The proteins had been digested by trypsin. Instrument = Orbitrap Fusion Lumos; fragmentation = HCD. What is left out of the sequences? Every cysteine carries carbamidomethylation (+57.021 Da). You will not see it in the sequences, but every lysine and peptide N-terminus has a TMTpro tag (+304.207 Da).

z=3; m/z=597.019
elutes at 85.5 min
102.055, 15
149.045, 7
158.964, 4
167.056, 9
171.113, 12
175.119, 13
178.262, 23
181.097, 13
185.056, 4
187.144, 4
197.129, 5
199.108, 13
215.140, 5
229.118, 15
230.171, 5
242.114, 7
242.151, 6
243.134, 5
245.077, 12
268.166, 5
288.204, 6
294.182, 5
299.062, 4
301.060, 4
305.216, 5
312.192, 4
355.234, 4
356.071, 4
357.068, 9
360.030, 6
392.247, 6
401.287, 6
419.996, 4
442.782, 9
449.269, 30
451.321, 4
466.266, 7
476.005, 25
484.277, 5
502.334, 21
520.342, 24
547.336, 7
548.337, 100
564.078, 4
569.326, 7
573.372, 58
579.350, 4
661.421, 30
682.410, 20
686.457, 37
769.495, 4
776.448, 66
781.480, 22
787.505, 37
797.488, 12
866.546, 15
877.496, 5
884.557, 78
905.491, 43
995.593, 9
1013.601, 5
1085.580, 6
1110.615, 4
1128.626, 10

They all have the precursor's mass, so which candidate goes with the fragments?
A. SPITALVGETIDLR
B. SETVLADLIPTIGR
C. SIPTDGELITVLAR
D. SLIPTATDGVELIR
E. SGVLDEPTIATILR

E = SGVLDEPTIATILR.

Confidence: near certain
Ion assignments: immonium E (102.06), PT-CO internal (171.11), y1+ (175.12), PT-H2O internal (181.10), TI-CO internal (187.14), TI-H2O internal (197.13), PT internal (199.11), TI internal (215.14), LD internal (229.12), DE internal (245.08), y2+ (288.20), PTI-H2O internal (294.18), cleaved tag (305.22), PTI internal (312.19), b1+ (392.25), y3+ (401.29), y8++ (442.78), b2+ (449.27), PTIAT internal (484.28), y4+ (502.33), a3+ (520.34), b3+ (548.34), y5+ (573.37), b4+ (661.42), y6+ (686.46), y7-H2O+ (769.50), b5+ (776.45), y7+ (787.51), y8-H2O+ (866.55), a6+ (877.50), y8+ (884.56), b6+ (905.49), y9-H2O+ (995.59), y9+ (1013.60), b8-H2O+ (1085.58), y10-H2O+ (1110.62), y10+ (1128.63)